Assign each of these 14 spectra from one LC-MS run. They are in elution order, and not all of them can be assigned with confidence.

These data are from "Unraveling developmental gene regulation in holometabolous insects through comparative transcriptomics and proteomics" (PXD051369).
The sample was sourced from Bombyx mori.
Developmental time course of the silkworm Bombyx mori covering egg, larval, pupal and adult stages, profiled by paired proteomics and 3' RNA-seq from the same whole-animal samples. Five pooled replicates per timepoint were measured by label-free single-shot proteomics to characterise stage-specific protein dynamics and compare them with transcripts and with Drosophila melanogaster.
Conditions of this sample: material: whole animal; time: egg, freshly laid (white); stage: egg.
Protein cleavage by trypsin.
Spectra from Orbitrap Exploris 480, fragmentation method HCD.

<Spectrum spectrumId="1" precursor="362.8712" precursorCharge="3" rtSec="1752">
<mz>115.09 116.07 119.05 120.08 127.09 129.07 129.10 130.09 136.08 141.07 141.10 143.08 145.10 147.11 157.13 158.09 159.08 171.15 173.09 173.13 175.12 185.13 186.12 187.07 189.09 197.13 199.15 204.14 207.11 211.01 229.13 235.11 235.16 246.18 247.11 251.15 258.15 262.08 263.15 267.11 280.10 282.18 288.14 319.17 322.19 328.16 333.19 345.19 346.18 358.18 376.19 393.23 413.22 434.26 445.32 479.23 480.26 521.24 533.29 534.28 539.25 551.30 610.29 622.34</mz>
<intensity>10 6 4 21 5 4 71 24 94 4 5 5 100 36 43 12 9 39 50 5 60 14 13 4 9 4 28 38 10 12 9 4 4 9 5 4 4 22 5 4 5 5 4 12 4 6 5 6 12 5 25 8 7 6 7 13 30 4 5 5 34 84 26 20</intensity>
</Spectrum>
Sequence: unidentified

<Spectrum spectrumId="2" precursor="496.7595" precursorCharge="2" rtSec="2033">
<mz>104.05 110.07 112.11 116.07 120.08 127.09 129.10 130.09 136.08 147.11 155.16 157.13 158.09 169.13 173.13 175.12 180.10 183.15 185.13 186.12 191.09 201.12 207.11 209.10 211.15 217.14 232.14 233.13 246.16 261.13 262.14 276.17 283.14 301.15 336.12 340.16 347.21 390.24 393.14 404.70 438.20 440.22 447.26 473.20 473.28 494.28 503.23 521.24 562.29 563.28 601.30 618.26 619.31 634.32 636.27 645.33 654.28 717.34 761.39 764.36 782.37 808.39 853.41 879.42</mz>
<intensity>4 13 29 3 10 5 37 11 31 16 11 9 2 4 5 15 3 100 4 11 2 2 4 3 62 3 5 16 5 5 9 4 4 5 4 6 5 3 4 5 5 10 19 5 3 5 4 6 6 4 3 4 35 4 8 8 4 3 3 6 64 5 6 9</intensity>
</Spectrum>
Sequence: not identified

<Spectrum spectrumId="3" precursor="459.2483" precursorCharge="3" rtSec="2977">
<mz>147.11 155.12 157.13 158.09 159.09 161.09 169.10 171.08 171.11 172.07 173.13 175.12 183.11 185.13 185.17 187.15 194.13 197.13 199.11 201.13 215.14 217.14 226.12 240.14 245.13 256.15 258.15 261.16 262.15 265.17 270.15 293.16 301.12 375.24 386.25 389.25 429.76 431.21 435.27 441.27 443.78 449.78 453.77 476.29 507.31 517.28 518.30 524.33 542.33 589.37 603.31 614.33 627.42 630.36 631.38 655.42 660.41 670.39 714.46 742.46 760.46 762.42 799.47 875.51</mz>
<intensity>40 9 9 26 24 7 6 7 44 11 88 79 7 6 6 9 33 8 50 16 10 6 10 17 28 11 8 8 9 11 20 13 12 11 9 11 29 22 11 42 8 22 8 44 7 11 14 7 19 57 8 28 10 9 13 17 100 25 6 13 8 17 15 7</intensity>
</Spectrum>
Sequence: TVGNEIMIEGK[Carbamidomethyl]K 0.70; else other 0.30
Assigned peaks:
* 147.11 = y1
* 389.25 = y3
* 518.30 = y4
* 631.38 = y5
* 762.42 = y6
* 875.51 = y7
* 201.13 = b2
* 258.15 = b3
* 183.11 = b2-H2O
* 240.14 = b3-H2O
* 173.13 = a2

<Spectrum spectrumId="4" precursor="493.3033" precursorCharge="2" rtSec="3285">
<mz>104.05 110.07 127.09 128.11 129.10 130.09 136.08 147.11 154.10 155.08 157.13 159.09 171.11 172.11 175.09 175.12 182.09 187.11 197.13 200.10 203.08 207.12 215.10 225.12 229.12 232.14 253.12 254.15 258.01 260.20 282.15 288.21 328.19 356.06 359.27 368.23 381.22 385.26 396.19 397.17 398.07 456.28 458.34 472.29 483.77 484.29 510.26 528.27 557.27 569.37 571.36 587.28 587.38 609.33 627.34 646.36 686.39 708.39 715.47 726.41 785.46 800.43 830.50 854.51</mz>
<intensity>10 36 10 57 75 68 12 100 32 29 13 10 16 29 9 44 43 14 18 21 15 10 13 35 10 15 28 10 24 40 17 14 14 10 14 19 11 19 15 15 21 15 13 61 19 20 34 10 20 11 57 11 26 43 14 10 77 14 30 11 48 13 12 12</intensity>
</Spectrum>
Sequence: [Acetyl]-LDKEVVIK 0.90
Assigned peaks:
* 147.11 = y1
* 260.20 = y2
* 359.27 = y3
* 458.34 = y4
* 587.38 = y5
* 715.47 = y6
* 830.50 = y7
* 528.27 = b4
* 627.34 = b5
* 726.41 = b6
* 129.10 = y1-H2O
* 130.09 = y1-NH3
* 569.37 = y5-H2O
* 253.12 = b2-H2O
* 381.22 = b3-H2O
* 510.26 = b4-H2O
* 609.33 = b5-H2O
* 708.39 = b6-H2O
* 128.11 = a1
* 484.29 = p-H2O^2
* 328.19 = internal EVV
* 456.28 = internal KEVV

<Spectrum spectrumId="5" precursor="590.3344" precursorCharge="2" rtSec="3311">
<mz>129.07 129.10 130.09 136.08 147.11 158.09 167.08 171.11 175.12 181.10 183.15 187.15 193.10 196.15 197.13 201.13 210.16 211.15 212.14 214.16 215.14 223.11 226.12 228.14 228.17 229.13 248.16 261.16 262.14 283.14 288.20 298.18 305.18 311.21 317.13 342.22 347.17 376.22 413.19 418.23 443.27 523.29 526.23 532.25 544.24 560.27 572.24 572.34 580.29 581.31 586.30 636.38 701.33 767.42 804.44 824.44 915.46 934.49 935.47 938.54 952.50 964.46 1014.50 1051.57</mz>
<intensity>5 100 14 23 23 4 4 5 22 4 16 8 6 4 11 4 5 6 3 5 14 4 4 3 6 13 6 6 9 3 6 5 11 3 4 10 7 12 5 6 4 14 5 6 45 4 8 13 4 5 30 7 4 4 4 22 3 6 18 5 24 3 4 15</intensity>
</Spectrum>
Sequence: KVQGMLFAGTK 0.99
Assigned peaks:
* 147.11 = y1
* 248.16 = y2
* 305.18 = y3
* 376.22 = y4
* 523.29 = y5
* 636.38 = y6
* 767.42 = y7
* 824.44 = y8
* 952.50 = y9
* 1051.57 = y10
* 228.17 = b2
* 804.44 = b7
* 129.10 = y1-H2O
* 130.09 = y1-NH3
* 934.49 = y9-H2O
* 935.47 = y9-NH3
* 210.16 = b2-H2O
* 211.15 = b2-NH3
* 317.13 = internal QGM

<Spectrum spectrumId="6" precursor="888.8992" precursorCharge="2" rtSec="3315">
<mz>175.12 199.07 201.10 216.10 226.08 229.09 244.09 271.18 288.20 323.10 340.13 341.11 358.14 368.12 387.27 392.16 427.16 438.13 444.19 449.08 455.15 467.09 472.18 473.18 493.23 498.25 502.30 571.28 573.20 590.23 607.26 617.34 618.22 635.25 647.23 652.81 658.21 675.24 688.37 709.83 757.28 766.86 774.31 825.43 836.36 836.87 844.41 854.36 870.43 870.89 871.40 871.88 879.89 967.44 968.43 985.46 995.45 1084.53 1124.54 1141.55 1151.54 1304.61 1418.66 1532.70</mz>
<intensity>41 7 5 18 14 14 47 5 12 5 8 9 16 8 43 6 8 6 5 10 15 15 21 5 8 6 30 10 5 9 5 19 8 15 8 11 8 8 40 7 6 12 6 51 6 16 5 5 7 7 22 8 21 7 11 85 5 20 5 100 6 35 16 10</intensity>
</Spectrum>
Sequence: NENNYGVC[Carbamidomethyl]HADDVLR isolated at M+1 0.99
Assigned peaks:
* 175.12 = y1
* 288.20 = y2
* 387.27 = y3
* 502.30 = y4
* 617.34 = y5
* 688.37 = y6
* 825.43 = y7
* 985.46 = y8
* 493.23 = y8^2
* 1084.53 = y9
* 1141.55 = y10
* 571.28 = y10^2
* 1304.61 = y11
* 652.81 = y11^2
* 1418.66 = y12
* 709.83 = y12^2
* 1532.70 = y13
* 766.86 = y13^2
* 244.09 = b2
* 358.14 = b3
* 472.18 = b4
* 635.25 = b5
* 271.18 = y2-NH3
* 967.44 = y8-H2O
* 968.43 = y8-NH3
* 226.08 = b2-H2O
* 340.13 = b3-H2O
* 341.11 = b3-NH3
* 455.15 = b4-NH3
* 618.22 = b5-NH3
* 675.24 = b6-NH3
* 774.31 = b7-NH3
* 216.10 = a2
* 444.19 = a4
* 607.26 = a5
* 879.89 = p-NH3^2
* 201.10 = internal NN-CO
* 229.09 = internal NN
* 392.16 = internal NNY

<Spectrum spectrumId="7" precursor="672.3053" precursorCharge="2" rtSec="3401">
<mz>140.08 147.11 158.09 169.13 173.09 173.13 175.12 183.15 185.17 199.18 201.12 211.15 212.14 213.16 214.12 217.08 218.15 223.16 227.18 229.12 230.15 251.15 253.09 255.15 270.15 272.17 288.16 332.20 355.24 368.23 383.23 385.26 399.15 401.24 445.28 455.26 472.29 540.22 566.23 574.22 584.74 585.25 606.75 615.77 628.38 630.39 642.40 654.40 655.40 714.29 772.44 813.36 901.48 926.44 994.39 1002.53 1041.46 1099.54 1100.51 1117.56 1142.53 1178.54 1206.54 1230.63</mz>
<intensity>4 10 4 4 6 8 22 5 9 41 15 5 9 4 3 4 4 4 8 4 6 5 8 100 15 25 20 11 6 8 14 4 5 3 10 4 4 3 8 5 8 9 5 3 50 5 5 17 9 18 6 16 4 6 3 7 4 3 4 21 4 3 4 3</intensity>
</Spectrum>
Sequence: EATDLVESC[Carbamidomethyl]YR isolated at M+1 0.90
Assigned peaks:
* 175.12 = y1
* 585.25 = y4
* 714.29 = y5
* 813.36 = y6
* 926.44 = y7
* 1041.46 = y8
* 1142.53 = y9
* 158.09 = y1-NH3
* 399.15 = b4-H2O
* 173.09 = a2

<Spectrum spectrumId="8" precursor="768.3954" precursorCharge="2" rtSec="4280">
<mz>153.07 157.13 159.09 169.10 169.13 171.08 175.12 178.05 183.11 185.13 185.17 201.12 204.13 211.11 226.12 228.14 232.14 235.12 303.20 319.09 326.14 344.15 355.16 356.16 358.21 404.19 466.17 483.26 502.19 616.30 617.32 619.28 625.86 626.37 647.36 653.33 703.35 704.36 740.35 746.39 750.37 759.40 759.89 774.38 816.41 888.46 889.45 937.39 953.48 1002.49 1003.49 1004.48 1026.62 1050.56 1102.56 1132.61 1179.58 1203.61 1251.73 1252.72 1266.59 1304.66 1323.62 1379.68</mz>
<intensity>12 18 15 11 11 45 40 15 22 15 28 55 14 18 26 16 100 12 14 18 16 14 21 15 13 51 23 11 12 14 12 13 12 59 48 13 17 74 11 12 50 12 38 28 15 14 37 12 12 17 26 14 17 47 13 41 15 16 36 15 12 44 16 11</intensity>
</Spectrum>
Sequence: RIYVDSIGLDGDGR 0.99
Assigned peaks:
* 175.12 = y1
* 232.14 = y2
* 404.19 = y4
* 889.45 = y9
* 1004.48 = y10
* 1266.59 = y12
* 1379.68 = y13
* 647.36 = b5
* 1132.61 = b10
* 1304.66 = b12
* 502.19 = y5-NH3
* 759.40 = p-H2O^2
* 759.89 = p-NH3^2

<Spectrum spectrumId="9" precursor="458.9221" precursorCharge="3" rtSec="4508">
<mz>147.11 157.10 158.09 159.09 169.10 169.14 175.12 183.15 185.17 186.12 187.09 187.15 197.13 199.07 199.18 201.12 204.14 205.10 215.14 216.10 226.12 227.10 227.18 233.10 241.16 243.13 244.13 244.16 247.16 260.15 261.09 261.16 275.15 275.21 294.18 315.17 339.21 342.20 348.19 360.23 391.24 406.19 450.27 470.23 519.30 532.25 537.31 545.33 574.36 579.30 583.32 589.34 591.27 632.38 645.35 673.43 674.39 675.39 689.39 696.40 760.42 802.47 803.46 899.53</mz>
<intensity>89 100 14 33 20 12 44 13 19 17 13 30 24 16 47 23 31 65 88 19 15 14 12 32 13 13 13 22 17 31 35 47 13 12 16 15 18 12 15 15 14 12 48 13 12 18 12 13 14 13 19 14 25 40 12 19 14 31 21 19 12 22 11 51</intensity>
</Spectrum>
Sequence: TMEIPEKDILGK isolated at M+1 0.99
Assigned peaks:
* 147.11 = y1
* 204.14 = y2
* 545.33 = y5
* 673.43 = y6
* 802.47 = y7
* 899.53 = y8
* 450.27 = y8^2
* 233.10 = b2
* 186.12 = y2-H2O
* 205.10 = a2
* 342.20 = internal DIL
* 470.23 = internal PEKD
* 583.32 = internal PEKDI
* 696.40 = internal PEKDIL

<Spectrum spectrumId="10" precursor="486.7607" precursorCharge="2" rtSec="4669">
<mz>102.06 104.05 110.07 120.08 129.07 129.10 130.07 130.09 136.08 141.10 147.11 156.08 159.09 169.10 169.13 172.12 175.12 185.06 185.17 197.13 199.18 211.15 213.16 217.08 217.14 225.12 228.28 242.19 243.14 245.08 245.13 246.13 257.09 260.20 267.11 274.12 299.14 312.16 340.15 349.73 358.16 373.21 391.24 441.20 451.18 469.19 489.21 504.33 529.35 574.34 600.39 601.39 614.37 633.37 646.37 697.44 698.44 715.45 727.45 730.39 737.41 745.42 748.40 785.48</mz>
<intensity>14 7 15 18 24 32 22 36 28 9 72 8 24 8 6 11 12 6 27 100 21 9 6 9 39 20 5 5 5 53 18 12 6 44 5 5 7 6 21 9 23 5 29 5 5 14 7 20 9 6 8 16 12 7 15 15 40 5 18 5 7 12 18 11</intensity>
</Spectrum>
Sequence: [Glu->pyro-Glu]-EIDELMLK 0.75; else other 0.25
Assigned peaks:
* 147.11 = y1
* 260.20 = y2
* 391.24 = y3
* 504.33 = y4
* 633.37 = y5
* 748.40 = y6
* 225.12 = b2
* 340.15 = b3
* 469.19 = b4
* 129.10 = y1-H2O
* 130.09 = y1-NH3
* 242.19 = y2-H2O
* 730.39 = y6-H2O
* 451.18 = b4-H2O
* 197.13 = a2
* 312.16 = a3
* 441.20 = a4
* 358.16 = internal IDE
* 489.21 = internal DELM
* 102.06 = E immonium
* 104.05 = M immonium

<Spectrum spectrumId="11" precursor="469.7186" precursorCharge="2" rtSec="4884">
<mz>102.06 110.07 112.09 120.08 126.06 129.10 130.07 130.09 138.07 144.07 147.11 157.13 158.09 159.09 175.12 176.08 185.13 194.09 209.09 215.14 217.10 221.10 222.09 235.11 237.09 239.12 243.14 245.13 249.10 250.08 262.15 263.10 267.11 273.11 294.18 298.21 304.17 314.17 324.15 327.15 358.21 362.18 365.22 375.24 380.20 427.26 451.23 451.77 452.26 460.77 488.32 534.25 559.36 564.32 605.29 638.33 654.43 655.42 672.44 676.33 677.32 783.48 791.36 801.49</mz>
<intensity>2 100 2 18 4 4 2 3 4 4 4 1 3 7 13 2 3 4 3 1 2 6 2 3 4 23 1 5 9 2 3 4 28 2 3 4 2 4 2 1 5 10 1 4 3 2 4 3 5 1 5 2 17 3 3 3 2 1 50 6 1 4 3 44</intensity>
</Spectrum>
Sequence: FDAATEER 0.90
Assigned peaks:
* 175.12 = y1
* 304.17 = y2
* 534.25 = y4
* 605.29 = y5
* 676.33 = y6
* 791.36 = y7
* 263.10 = b2
* 158.09 = y1-NH3
* 235.11 = a2
* 102.06 = E immonium
* 112.09 = R-NH3 immonium
* 120.08 = F immonium

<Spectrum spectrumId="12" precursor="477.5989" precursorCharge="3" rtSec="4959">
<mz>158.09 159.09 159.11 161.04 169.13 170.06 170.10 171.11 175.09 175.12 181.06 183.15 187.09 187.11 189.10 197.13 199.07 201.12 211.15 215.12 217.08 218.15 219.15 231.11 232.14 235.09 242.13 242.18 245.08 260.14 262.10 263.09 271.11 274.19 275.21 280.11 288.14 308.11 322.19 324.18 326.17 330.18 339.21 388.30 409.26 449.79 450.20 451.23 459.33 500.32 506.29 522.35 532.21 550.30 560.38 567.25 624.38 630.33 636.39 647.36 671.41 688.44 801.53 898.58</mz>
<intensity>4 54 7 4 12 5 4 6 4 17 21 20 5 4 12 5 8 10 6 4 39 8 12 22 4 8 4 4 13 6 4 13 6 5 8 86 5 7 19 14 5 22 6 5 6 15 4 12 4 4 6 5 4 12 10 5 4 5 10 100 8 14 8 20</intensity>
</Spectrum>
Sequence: DEWTPIQTALKK isolated at M+1 0.99
Assigned peaks:
* 275.21 = y2
* 388.30 = y3
* 459.33 = y4
* 560.38 = y5
* 688.44 = y6
* 801.53 = y7
* 898.58 = y8
* 449.79 = y8^2
* 500.32 = y9^2
* 245.08 = b2
* 532.21 = b4
* 671.41 = y6-NH3
* 217.08 = a2
* 339.21 = internal PIQ
* 624.38 = internal PIQTAL
* 159.09 = W immonium

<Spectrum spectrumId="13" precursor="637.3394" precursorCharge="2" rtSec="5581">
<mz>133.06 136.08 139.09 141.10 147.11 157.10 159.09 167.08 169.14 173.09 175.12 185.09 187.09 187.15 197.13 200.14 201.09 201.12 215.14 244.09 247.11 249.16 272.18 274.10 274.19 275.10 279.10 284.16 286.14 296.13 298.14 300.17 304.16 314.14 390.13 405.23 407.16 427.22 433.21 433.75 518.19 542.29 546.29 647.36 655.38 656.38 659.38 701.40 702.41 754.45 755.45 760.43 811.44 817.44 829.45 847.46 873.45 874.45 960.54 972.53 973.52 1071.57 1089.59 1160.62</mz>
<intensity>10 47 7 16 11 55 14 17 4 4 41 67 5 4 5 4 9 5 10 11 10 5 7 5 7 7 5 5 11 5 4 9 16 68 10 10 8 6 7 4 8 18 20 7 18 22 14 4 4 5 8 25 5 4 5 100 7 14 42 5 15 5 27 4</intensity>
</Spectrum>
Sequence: [Acetyl]-AAEISTILEER 0.80; else other 0.20
Assigned peaks:
* 175.12 = y1
* 304.16 = y2
* 433.21 = y3
* 546.29 = y4
* 659.38 = y5
* 760.43 = y6
* 847.46 = y7
* 960.54 = y8
* 1089.59 = y9
* 1160.62 = y10
* 185.09 = b2
* 314.14 = b3
* 427.22 = b4
* 829.45 = y7-H2O
* 1071.57 = y9-H2O
* 167.08 = b2-H2O
* 296.13 = b3-H2O
* 157.10 = a2
* 286.14 = a3
* 173.09 = internal AE-CO
* 187.15 = internal TI-CO
* 197.13 = internal TI-H2O
* 201.09 = internal AE
* 201.12 = internal IS
* 215.14 = internal TI

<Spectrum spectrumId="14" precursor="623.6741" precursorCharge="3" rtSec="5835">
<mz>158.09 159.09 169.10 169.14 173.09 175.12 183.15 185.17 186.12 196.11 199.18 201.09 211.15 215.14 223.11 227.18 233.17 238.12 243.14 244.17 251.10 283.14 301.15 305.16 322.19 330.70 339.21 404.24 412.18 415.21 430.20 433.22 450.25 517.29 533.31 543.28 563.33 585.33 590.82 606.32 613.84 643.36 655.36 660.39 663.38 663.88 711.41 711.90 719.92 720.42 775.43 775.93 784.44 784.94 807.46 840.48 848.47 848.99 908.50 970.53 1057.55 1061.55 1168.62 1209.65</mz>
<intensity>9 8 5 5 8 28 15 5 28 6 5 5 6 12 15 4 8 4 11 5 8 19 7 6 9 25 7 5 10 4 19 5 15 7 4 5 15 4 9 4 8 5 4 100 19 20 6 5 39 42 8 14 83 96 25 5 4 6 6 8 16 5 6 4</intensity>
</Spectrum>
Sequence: DGKEIVK[Acetyl]SYFPIQFR 0.60; else other 0.40
Assigned peaks:
* 175.12 = y1
* 322.19 = y2
* 450.25 = y3
* 563.33 = y4
* 660.39 = y5
* 330.70 = y5^2
* 807.46 = y6
* 404.24 = y6^2
* 970.53 = y7
* 1057.55 = y8
* 663.88 = y10^2
* 720.42 = y11^2
* 784.94 = y12^2
* 848.99 = y13^2
* 301.15 = b3
* 430.20 = b4
* 543.28 = b5
* 158.09 = y1-NH3
* 433.22 = y3-NH3
* 643.36 = y5-NH3
* 1209.65 = y9-H2O
* 655.36 = y10-NH3^2
* 711.41 = y11-H2O^2
* 711.90 = y11-NH3^2
* 775.93 = y12-H2O^2
* 840.48 = y13-NH3^2
* 283.14 = b3-H2O
* 412.18 = b4-H2O
* 183.15 = internal PI-CO
* 186.12 = internal GK
* 211.15 = internal PI
* 215.14 = internal EI-CO
* 223.11 = internal SY-CO
* 243.14 = internal EI
* 251.10 = internal SY
* 339.21 = internal PIQ